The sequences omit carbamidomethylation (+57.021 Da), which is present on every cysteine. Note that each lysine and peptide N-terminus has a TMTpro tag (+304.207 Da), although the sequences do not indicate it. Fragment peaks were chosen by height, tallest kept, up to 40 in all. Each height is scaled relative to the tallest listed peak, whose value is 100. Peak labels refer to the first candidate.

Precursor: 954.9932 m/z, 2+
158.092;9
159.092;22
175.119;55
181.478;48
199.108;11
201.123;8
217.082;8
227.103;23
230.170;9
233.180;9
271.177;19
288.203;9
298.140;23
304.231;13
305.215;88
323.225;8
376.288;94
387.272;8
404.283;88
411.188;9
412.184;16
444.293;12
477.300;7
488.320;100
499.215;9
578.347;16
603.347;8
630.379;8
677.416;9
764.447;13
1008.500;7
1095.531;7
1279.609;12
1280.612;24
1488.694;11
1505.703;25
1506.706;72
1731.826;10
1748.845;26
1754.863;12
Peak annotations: y1 +R 175.119, y2 +I 288.203, y3 +V 387.272, y4 +T 488.320, y5 +D 603.347, y11 1279.609, y13 +PE 1505.703, b1 +V 404.283, b3 +PE 630.379, y1-NH3 158.092, y2-NH3 271.177, a1 376.288, PE-CO internal 199.108, TV internal 201.123, DT internal 217.082, PE internal 227.103, PEA internal 298.140, PEAN internal 412.184, PEANS internal 499.215, immonium W 159.092, whole tag 305.215
Matches:
- VPEANSSWMDTVIR (prob. 99%)
Modified residues: only the fixed ones | Elemental formula: C77[13C]7H134N20[15N]2O26S | Share of listed intensity explained: 67% | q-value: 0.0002

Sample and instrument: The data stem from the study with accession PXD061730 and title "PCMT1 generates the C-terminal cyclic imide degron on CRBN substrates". Organisms in this study: Homo sapiens and Mus musculus. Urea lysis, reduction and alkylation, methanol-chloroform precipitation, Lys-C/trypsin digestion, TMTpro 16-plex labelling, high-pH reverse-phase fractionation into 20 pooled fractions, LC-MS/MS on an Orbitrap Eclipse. Experimental condition: run type: fraction series; material: hippocampus; tmt channels: wild type and Crbn knockout mice (4 each); fraction: 10. Protease: trypsin. Acquisition details: instrument Orbitrap Eclipse, fragmentation HCD.